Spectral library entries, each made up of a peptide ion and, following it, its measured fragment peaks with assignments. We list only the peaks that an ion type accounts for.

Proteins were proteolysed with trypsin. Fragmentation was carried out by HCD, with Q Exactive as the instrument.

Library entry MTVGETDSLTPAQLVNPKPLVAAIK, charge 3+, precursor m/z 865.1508
(187.072, 84) internal-GE
(201.124, 108) internal-TV
(205.101, 205) a2
(215.085, 578) b2-H2O
(215.139, 41) internal-LT
(233.096, 347) b2
(240.134, 39) internal-TVG-H2O
(258.144, 124) internal-TVG
(260.197, 87) y2
(297.156, 147) internal-PAQ
(314.153, 396) b3-H2O
(316.152, 42) internal-DSL
(331.234, 59) y3
(332.164, 50) b3
(387.189, 118) internal-TVGE
(389.185, 117) b4
(402.271, 97) y4
(403.144, 78) internal-GETD
(410.242, 67) internal-PAQL
(417.198, 52) internal-TDSL
(500.221, 129) b5-H2O
(509.310, 75) internal-PAQLV
(518.234, 121) b5
(601.262, 66) b6-H2O
(619.273, 42) b6
(623.352, 72) internal-PAQLVN
(631.917, 38) y12^2
(695.945, 57) y13^2
(711.482, 187) y7
(734.301, 54) b7
(779.989, 999) y15^2
(787.782, 44) y23^3
(830.513, 721) y16^2
(859.146, 55) parent-H2O^3
(859.483, 98) parent-NH3^3
(887.057, 224) y17^2
(930.573, 336) y18^2
(936.625, 337) y9
(988.085, 344) y19^2
(1017.466, 46) b10-H2O
(1029.612, 61) y20-H2O^2
(1038.612, 499) y20^2
(1050.669, 292) y10
(1094.133, 43) y21-H2O^2
(1103.129, 105) y21^2
(1122.632, 133) y22-H2O^2
(1131.641, 530) y22^2
(1149.742, 163) y11
(1172.669, 40) y23-NH3^2
(1181.178, 93) y23^2
(1262.820, 122) y12
(1390.883, 43) y13
(1558.970, 385) y15
(1660.012, 67) y16
Estimated probability: 99%

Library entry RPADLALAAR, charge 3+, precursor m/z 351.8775
(86.097, 999) imm. L/I
(158.092, 52) y1-NH3
(175.119, 350) y1
(215.642, 36) y4^2
(246.156, 62) y2
(317.193, 239) y3
(430.277, 211) y4
(440.225, 255) b4
(553.310, 170) b5
(624.346, 151) b6
Estimated probability: 99%

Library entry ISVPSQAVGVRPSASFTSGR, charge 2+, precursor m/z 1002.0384
(157.108, 25) y1-H2O
(158.093, 17) y1-NH3
(175.119, 183) y1
(183.113, 16) b2-H2O
(197.129, 18) internal-VP
(201.123, 38) b2
(232.140, 34) y2
(282.180, 102) b3-H2O
(295.139, 23) internal-PSQ-H2O
(313.150, 68) internal-PSQ
(384.189, 77) internal-PSQA
(403.197, 19) y4-NH3
(420.221, 24) y4
(567.296, 21) y5
(594.329, 23) b6-H2O
(611.317, 31) y12^2
(654.323, 37) y6
(660.852, 42) y13^2
(665.366, 23) b7-H2O
(696.375, 29) y14^2
(760.397, 41) y15^2
(765.418, 23) b8-NH3
(822.428, 24) b9-NH3
(843.931, 447) y17-NH3^2
(852.447, 367) y17^2
(892.420, 25) y9-NH3
(893.462, 75) y18-NH3^2
(901.974, 38) y18^2
(909.446, 318) y9
(914.989, 23) b19^2
(993.034, 999) parent-H2O^2
(1048.512, 126) y10-NH3
(1094.633, 240) b11
(1204.598, 218) y12-NH3
(1278.715, 30) b13
(1303.668, 81) y13-NH3
(1374.719, 70) y14-NH3
(1589.813, 30) y16-NH3
(1590.807, 37) y16-NH3 13C
(1686.879, 123) y17-NH3
(1828.956, 72) b19
(1829.974, 90) b19 13C
Estimated probability: 99%

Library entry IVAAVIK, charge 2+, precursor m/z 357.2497
(72.082, 271) imm. V
(84.082, 80) imm. K-NH3
(86.097, 999) imm. L/I
(129.102, 139) y1-H2O
(130.086, 30) y1-NH3
(143.082, 14) internal-AA
(143.118, 72) internal-VA-CO
(147.113, 92) y1
(171.113, 22) internal-VA
(185.165, 374) a2
(213.160, 104) b2
(242.150, 156) internal-VAA
(260.197, 99) y2
(327.240, 19) a4
(341.219, 31) internal-VAAV
(355.235, 30) b4
(359.264, 25) y3
(430.301, 24) y4
(501.340, 303) y5
(600.411, 115) y6
Estimated probability: 99%

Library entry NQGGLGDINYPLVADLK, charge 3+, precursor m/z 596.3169
(129.102, 209) y1-H2O
(130.086, 35) y1-NH3
(136.076, 919) imm. Y
(143.118, 124) internal-GL-CO
(147.113, 81) y1
(171.113, 33) internal-GL
(183.149, 106) internal-PL-CO
(211.145, 112) internal-PL
(226.082, 77) b2-NH3
(228.134, 62) internal-IN
(243.110, 145) b2
(260.197, 211) y2
(286.139, 67) internal-LGD
(310.212, 63) internal-PLV
(340.125, 32) b4-NH3
(357.149, 57) b4
(375.224, 65) y3
(378.237, 236) y7^2
(381.251, 29) internal-PLVA
(400.184, 68) internal-GDIN
(442.241, 42) a5
(446.260, 182) y4
(453.210, 35) b5-NH3
(459.771, 47) y8^2
(470.234, 64) b5
(496.277, 231) internal-PLVAD
(545.331, 195) y5
(609.361, 42) internal-PLVADL
(624.271, 48) b7-H2O
(625.261, 76) b7-NH3
(642.283, 306) b7
(658.414, 204) y6
(737.363, 32) b8-H2O
(755.469, 999) y7
(764.408, 138) y15-NH3^2
(851.403, 37) b9-H2O
(852.387, 100) b9-NH3
(869.410, 180) b9
(918.530, 141) y8
(1032.580, 93) y9
Estimated probability: 99%